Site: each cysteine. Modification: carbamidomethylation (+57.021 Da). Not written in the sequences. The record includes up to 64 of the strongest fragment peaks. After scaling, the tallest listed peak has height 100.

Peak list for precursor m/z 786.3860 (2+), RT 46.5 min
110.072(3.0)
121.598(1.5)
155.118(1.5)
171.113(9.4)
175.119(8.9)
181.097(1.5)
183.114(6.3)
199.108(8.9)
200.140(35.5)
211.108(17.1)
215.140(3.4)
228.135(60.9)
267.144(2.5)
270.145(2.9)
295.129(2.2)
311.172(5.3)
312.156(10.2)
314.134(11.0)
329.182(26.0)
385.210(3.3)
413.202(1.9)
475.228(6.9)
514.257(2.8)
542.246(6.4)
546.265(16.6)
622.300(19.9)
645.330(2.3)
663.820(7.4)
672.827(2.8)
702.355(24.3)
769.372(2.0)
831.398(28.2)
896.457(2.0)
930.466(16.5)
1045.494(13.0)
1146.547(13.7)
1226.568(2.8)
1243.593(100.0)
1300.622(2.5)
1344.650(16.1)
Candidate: NLTPTDVEGVAGNER (prob. 99%)
Modified residues: none; Elemental formula: C64H106N20O26; Backbone bonds with an ion: 11 of 14; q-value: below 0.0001; Protein: Extracellular solute-binding protein, family 5 (Pden_1248, A1B1F9); Taxon: Paracoccus denitrificans; Observed mass: 1570.757 Da; Residues whose order the peaks leave open: N1-L2, G12-E14
Identified fragments: internal-VA (171.113), y1 (175.119), internal-TP-18 (181.097), internal-TP (199.108), a2 (200.140), b2-17 (211.108), internal-LT (215.140), b2 (228.135), b3-18 (311.172), b3-17 (312.156), internal-PTD (314.134), b3 (329.182), internal-VEGV (385.210), internal-PTDV (413.202), y4 (475.228), internal-PTDVE (542.246), y5 (546.265), y12(2+) (622.300), y6 (645.330), y13-18(2+) (663.820), y13(2+) (672.827), y7 (702.355), y8 (831.398), y9 (930.466), y10 (1045.494), y11 (1146.547), y12-17 (1226.568), y12 (1243.593), y13 (1344.650)

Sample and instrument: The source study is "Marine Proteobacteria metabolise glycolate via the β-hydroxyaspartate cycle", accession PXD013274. The sample comes from Paracoccus denitrificans PD1222. Recorded for this sample: strain: PD1222; material: cells; time: mid-exponential phase; extract: SDS lysate, tryptic peptides (SP3). The proteins underwent trypsin digestion. Acquired on Q Exactive.